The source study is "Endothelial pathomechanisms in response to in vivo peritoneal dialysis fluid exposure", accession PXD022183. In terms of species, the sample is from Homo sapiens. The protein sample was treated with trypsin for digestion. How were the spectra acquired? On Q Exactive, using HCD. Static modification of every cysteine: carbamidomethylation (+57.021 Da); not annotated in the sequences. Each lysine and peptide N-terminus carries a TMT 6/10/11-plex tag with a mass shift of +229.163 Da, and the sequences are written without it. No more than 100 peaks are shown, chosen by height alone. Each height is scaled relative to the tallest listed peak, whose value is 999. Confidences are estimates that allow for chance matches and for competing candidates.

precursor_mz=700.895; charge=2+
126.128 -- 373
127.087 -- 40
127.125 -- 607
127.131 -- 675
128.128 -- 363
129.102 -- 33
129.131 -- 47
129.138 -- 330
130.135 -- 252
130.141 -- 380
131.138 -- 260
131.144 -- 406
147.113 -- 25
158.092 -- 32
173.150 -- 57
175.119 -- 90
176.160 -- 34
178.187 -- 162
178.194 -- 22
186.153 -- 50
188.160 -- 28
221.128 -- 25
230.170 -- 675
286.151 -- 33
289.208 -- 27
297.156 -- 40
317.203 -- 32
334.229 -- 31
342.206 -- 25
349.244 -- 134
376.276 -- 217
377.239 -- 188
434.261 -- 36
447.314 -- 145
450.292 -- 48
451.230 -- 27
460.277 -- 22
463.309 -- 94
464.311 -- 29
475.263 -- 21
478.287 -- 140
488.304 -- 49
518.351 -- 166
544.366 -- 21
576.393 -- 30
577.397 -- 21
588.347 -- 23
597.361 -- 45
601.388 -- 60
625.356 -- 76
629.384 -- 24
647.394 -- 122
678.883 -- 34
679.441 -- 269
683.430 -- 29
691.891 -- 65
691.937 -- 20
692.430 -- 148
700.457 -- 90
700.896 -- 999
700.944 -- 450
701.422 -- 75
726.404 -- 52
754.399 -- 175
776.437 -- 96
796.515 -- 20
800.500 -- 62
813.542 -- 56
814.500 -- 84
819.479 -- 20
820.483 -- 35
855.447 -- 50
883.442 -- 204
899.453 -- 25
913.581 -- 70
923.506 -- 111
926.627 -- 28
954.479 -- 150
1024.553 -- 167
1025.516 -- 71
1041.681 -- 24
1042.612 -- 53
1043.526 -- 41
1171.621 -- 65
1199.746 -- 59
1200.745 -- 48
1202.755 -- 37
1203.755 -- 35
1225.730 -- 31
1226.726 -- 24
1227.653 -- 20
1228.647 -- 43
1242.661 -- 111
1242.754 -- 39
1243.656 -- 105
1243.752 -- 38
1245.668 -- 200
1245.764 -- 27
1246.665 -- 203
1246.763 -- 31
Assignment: FTFEEAAK
Probability: 0.99
Alternatives: -
Modified residues: only the fixed ones; Chemical formula: C60[13C]8H103N11[15N]2O18; Share of listed intensity explained: 66%; Backbone bonds with an ion: 7 of 7; Source protein: Versican core protein (VCAN, P13611); Neutral mass: 1399.775 Da; Residues the ladder does not order: none
Identified fragments:
reporter ion	126.128
reporter ion	127.125
reporter ion	127.131
reporter ion	128.128
reporter ion	129.131
reporter ion	129.138
reporter ion	130.135
reporter ion	130.141
reporter ion	131.138
reporter ion	131.144
intact tag	230.170
a1	349.244
y1	376.276
b1	377.239
y2	447.314
a2	450.292
b2-H2O	460.277
b2	478.287
y3	518.351
a3	597.361
b3	625.356
y4-H2O	629.384
y4	647.394
precursor-H2O^2	691.891
precursor^2	700.896
a4	726.404
b4	754.399
y5	776.437
a5	855.447
b5	883.442
y6	923.506
b6	954.479
y7	1024.553
b7	1025.516